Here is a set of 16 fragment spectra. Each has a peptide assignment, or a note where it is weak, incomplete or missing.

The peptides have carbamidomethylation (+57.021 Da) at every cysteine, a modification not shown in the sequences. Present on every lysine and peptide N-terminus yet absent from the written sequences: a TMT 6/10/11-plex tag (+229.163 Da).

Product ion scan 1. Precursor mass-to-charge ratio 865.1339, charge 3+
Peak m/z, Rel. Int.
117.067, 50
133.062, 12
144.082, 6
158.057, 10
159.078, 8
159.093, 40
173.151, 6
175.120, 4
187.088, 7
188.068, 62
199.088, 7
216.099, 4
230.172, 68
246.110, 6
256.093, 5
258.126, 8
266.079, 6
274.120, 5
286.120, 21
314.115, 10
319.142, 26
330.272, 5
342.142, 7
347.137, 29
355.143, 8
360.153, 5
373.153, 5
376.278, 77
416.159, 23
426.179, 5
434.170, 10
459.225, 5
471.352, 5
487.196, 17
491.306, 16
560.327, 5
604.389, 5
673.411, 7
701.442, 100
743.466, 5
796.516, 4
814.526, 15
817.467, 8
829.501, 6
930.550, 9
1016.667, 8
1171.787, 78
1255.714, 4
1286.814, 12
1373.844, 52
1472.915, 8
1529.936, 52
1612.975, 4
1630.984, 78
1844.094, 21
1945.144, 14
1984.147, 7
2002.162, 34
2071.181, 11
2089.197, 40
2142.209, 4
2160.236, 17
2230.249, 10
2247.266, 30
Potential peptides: no reliable match

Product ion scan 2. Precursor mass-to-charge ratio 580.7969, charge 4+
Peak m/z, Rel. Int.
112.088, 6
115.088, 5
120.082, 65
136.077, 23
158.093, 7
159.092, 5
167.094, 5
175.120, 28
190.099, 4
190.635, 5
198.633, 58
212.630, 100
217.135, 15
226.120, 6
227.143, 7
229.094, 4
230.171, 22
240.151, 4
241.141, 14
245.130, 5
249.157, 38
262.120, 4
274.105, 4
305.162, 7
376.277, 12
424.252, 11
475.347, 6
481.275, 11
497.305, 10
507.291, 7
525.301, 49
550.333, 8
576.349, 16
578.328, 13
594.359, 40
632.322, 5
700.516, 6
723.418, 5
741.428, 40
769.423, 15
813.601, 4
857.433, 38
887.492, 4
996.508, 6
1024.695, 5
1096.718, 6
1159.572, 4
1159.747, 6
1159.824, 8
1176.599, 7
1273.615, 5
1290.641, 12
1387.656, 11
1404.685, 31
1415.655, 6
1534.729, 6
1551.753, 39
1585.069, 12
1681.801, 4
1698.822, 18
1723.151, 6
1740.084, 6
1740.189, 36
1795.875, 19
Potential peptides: unidentified

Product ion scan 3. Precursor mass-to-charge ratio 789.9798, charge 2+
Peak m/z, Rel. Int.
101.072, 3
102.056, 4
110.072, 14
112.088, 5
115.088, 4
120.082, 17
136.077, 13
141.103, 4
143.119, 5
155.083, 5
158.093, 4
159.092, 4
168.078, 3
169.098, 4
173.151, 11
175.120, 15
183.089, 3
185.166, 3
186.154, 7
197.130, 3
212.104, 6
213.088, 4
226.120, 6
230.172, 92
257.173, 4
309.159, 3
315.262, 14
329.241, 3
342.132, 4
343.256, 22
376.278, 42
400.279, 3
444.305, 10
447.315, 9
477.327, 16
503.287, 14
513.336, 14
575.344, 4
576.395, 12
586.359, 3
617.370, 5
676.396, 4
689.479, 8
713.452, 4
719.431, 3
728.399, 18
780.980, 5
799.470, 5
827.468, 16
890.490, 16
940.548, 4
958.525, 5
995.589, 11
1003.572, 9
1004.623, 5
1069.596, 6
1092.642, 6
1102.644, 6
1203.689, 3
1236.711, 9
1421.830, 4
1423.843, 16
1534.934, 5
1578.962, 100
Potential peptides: {"LTMTDVIVTK": 0.95}
Ions assigned:
1578.962,precursor
230.172,whole tag
376.278,y(1)
343.256,b(1)
477.327,y(2)
890.490,b(6)
315.262,a(1)
576.395,y(3)
444.305,b(2)
1003.572,b(7)
1236.711,y(9)
689.479,y(4)
1102.644,b(8)
1004.623,y(7)
780.980,precursor-H2O^2
575.344,b(3)
676.396,b(4)
1203.689,b(9)

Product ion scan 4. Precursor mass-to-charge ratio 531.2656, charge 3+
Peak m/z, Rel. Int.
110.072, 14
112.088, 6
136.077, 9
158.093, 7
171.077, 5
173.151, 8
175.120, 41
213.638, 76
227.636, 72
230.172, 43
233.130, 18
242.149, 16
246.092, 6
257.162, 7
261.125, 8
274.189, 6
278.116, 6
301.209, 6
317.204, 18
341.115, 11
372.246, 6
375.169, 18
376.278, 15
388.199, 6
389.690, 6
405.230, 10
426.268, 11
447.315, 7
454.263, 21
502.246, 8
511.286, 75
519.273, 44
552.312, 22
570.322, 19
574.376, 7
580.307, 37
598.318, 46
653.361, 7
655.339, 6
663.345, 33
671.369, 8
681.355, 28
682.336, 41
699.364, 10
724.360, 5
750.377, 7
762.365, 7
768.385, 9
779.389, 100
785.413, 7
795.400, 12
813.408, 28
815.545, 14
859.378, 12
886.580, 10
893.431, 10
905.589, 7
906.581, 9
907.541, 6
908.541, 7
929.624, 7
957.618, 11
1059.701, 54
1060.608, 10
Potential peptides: {"SHGSTNPYNMVR": 0.99}
Ions assigned:
779.389,y(6)
511.286,b(3)
227.636,b(2)^2
598.318,b(4)
519.273,y(4)
230.172,whole tag
682.336,y(5)
175.120,y(1)
580.307,b(4)-H2O
813.408,b(6)
681.355,b(5)-H2O
454.263,b(2)
570.322,a(4)
317.204,b(1)
233.130,internal PY-CO
375.169,internal NPY
110.072,imm. H
795.400,b(6)-H2O
426.268,a(2)
893.431,y(7)
699.364,b(5)
405.230,y(3)
136.077,imm. Y
671.369,a(5)
502.246,y(4)-NH3
261.125,internal PY
257.162,y(2)-NH3
158.093,y(1)-NH3
762.365,y(6)-NH3
785.413,a(6)
246.092,internal NM
274.189,y(2)
388.199,y(3)-NH3
278.116,internal YN
112.088,imm. R-NH3

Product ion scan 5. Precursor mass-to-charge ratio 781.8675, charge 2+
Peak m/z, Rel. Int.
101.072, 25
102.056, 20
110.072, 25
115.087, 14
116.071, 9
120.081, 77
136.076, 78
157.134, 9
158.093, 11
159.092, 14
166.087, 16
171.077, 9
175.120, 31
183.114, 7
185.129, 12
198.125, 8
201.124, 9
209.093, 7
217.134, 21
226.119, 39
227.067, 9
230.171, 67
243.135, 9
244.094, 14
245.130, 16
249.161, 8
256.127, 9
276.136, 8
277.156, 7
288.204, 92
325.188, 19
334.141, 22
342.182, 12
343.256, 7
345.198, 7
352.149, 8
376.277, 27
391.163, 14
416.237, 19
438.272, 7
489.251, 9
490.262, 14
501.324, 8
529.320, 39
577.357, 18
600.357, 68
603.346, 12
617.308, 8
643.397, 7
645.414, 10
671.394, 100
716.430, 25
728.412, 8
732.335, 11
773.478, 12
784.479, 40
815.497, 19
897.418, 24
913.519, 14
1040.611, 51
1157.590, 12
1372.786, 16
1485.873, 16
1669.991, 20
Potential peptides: unknown

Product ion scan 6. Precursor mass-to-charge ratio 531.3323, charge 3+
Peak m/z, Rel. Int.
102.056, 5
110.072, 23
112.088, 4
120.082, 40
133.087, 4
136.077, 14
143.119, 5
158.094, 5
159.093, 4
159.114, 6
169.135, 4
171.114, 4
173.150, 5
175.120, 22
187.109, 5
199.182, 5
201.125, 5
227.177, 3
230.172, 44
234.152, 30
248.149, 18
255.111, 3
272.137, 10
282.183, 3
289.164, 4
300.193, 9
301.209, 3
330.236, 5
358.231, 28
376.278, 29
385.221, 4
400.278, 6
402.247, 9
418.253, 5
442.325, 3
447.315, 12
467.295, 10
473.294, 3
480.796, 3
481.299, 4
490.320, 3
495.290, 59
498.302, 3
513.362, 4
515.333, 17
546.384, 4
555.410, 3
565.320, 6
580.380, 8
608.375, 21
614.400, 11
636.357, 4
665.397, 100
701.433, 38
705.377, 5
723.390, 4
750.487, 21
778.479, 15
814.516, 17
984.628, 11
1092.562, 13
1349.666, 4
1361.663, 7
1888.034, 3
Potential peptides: {"QHLGLLSVLINR": 0.99}
Ions assigned:
665.397,b(4)
495.290,b(2)
230.172,whole tag
701.433,y(6)
358.231,b(1)
110.072,imm. H
175.120,y(1)
608.375,b(3)
750.487,a(5)
248.149,b(2)^2
515.333,y(4)
814.516,y(7)
778.479,b(5)
614.400,y(5)
984.628,y(9)
272.137,y(2)-NH3
467.295,a(2)
402.247,y(3)
300.193,internal LSV
580.380,a(3)
159.114,internal SV-CO
187.109,internal SV
143.119,internal LG-CO
330.236,a(1)
201.125,internal LS
158.094,y(1)-NH3
199.182,internal LL-CO
385.221,y(3)-NH3
289.164,y(2)
112.088,imm. R-NH3
171.114,internal LG
282.183,internal LSV-H2O
480.796,b(7)-H2O^2
498.302,y(4)-NH3
227.177,internal LL

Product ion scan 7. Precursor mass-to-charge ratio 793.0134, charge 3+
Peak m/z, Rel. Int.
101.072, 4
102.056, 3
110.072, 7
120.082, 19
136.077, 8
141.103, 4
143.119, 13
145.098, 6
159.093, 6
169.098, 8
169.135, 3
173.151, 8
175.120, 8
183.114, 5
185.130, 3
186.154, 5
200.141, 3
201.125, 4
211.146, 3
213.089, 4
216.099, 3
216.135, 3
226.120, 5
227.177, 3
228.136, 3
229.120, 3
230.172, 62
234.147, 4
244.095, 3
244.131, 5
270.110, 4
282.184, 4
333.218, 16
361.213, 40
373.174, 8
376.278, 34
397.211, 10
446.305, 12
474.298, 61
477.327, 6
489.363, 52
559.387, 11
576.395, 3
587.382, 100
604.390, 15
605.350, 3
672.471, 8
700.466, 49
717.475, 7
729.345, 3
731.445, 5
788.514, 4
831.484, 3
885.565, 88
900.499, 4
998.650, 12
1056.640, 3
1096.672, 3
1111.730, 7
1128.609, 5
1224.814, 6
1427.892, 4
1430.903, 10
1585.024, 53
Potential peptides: not identified

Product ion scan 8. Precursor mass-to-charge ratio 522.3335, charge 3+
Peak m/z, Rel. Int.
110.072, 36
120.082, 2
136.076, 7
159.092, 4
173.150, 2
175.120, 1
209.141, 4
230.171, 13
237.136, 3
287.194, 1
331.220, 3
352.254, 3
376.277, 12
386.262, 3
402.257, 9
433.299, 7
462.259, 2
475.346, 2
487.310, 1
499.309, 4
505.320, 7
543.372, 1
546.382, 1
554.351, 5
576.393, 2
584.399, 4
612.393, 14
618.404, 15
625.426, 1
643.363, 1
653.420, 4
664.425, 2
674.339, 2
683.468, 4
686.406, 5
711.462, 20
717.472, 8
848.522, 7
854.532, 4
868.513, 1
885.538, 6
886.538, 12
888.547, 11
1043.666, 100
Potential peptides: {"TAPIVHVLEK": 0.99}
Ions assigned:
110.072,imm. H
711.462,b(5)
618.404,y(3)
612.393,b(4)
230.171,whole tag
376.277,y(1)
402.257,b(2)
717.472,y(4)
505.320,y(2)
848.522,b(6)
584.399,a(4)
683.468,a(5)
854.532,y(5)
499.309,b(3)
331.220,b(1)
487.310,y(2)-H2O

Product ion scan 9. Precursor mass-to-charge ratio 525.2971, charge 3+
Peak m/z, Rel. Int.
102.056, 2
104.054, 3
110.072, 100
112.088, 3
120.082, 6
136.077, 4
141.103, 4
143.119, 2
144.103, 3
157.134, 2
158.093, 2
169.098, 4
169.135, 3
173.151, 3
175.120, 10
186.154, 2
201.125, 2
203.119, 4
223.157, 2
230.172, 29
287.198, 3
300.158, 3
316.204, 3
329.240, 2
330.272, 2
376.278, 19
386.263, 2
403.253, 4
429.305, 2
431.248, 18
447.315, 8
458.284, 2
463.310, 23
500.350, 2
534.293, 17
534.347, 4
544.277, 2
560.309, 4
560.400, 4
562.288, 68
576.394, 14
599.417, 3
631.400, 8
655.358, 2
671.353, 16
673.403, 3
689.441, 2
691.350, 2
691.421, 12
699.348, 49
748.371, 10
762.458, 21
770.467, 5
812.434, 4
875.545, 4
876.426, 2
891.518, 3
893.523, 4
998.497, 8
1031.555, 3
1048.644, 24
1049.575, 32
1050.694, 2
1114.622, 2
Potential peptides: {"GGSMHIADLSK": 0.99}
Ions assigned:
110.072,imm. H
562.288,b(4)
699.348,b(5)
230.172,whole tag
463.310,y(2)
762.458,y(5)
376.278,y(1)
431.248,b(3)
534.293,a(4)
671.353,a(5)
576.394,y(3)
691.421,y(4)
998.497,b(8)
875.545,y(6)
403.253,a(3)
812.434,b(6)
104.054,imm. M
300.158,internal IAD
544.277,b(4)-H2O
201.125,internal LS

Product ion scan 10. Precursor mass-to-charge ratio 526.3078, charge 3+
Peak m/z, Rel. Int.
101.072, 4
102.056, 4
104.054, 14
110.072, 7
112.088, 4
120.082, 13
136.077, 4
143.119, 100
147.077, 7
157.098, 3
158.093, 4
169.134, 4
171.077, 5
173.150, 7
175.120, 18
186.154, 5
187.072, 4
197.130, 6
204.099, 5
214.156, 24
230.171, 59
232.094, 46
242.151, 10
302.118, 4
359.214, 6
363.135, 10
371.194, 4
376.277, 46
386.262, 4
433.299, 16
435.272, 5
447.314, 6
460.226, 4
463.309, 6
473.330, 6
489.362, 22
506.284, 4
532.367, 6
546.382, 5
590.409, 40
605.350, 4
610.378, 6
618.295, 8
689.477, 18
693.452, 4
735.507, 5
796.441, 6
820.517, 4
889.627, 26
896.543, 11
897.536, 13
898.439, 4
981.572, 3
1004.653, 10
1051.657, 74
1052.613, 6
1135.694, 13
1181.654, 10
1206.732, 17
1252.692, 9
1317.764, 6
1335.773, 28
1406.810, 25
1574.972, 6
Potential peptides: unassigned

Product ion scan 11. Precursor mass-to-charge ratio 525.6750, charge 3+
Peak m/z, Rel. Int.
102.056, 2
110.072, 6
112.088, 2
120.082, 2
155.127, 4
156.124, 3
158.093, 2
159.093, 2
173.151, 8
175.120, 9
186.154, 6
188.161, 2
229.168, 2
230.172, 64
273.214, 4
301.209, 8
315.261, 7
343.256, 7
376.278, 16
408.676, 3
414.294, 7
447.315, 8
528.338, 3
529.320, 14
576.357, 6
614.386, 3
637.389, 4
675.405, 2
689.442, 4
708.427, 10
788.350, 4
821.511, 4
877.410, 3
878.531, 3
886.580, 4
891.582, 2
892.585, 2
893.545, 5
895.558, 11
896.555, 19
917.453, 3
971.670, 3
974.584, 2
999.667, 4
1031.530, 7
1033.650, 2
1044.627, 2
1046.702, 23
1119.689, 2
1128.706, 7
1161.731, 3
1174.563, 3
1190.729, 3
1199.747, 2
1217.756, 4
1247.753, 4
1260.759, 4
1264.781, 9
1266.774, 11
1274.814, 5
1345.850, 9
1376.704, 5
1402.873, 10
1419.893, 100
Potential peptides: {"ALDKIEAK": 0.98}
Ions assigned:
230.172,whole tag
1046.702,y(5)
376.278,y(1)
529.320,b(3)
301.209,b(1)
447.315,y(2)
1128.706,b(6)
414.294,b(2)
576.357,y(3)
1274.814,y(7)
273.214,a(1)
886.580,b(4)
689.442,y(4)
999.667,b(5)
971.670,a(5)
1161.731,y(6)
1199.747,b(7)
102.056,imm. E

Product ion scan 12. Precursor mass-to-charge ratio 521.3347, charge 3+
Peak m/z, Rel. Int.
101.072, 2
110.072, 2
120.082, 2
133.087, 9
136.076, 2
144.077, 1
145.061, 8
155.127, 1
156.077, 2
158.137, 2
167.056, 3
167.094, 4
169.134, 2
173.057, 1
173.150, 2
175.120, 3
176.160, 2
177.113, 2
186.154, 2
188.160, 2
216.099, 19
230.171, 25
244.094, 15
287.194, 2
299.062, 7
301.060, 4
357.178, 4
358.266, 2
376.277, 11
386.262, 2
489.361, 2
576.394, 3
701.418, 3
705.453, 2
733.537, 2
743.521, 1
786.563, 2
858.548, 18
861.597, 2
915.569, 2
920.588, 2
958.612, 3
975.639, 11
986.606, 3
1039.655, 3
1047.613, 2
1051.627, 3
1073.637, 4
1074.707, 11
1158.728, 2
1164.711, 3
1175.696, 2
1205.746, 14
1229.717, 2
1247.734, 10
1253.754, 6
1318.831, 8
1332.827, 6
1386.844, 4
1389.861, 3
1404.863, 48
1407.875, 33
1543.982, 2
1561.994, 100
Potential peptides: {"GVKDGASLK": 0.90}
Ions assigned:
1561.994,precursor
230.171,whole tag
858.548,b(4)
376.277,y(1)
1073.637,b(7)
958.612,a(6)
576.394,y(3)
986.606,b(6)
489.361,y(2)
386.262,b(2)
358.266,a(2)
1158.728,y(7)-H2O
287.194,b(1)
915.569,b(5)
743.521,b(3)

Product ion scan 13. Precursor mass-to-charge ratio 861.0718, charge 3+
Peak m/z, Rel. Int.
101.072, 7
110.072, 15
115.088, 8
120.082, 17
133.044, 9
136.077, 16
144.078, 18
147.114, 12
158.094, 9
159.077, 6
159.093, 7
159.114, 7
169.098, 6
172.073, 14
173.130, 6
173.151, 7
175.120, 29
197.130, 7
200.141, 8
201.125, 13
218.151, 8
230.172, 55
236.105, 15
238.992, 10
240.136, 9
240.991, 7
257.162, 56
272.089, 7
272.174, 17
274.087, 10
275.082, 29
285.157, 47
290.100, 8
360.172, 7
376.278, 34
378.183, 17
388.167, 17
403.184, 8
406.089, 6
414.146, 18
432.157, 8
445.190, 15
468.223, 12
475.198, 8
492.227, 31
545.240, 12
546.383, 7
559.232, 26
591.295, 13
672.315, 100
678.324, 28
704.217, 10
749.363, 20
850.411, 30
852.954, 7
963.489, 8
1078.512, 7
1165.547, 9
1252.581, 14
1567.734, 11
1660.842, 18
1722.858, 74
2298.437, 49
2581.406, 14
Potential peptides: unassigned

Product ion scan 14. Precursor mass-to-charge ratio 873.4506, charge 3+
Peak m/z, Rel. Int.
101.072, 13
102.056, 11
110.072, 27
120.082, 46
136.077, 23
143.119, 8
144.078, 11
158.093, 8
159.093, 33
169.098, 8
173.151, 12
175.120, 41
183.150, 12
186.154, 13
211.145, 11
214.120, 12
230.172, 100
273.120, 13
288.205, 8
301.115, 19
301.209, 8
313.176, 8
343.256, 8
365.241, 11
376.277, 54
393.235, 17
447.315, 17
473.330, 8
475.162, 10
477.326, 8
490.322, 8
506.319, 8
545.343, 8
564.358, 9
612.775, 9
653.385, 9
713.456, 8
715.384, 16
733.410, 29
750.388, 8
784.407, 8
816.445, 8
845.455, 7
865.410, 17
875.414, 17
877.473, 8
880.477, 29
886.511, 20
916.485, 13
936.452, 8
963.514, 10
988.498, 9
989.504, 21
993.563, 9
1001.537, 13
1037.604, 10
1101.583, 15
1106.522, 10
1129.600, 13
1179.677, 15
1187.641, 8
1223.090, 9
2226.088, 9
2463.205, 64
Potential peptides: unknown

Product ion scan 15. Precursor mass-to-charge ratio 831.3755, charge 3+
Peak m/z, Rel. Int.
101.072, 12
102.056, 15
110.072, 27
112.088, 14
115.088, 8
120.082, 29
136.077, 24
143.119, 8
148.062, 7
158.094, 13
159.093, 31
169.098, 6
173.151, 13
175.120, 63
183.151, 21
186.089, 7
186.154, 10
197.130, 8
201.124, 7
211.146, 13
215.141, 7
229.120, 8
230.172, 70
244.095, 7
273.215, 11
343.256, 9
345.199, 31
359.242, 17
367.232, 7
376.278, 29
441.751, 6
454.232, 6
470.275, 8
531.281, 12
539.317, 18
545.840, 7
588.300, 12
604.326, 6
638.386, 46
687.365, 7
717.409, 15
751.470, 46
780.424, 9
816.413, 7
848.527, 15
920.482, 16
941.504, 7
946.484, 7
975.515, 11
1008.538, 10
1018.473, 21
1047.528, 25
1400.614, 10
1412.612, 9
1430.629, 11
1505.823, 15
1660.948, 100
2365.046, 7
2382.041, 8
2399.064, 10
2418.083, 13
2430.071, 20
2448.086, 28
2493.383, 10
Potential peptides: unknown

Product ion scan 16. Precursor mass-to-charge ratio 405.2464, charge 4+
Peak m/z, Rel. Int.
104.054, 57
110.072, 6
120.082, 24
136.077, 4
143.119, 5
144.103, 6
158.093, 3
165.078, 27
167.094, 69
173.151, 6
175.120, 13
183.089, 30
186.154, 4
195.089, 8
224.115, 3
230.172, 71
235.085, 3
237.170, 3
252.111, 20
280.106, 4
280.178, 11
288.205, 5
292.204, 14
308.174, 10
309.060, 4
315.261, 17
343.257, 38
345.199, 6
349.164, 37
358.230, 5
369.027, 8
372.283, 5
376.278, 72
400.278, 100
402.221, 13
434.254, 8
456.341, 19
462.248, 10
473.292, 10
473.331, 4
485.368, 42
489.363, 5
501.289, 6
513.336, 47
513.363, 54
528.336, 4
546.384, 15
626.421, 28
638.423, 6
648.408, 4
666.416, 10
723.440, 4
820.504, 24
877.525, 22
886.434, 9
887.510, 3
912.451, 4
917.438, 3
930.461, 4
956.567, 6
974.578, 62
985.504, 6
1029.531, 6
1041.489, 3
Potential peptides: not identified

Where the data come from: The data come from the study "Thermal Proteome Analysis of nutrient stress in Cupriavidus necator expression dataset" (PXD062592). Organism of origin: Cupriavidus necator H16. The proteins had been digested by trypsin. Run on Q Exactive. Multiply charged fragments may be listed at their singly charged m/z, since the data were charge-deconvoluted.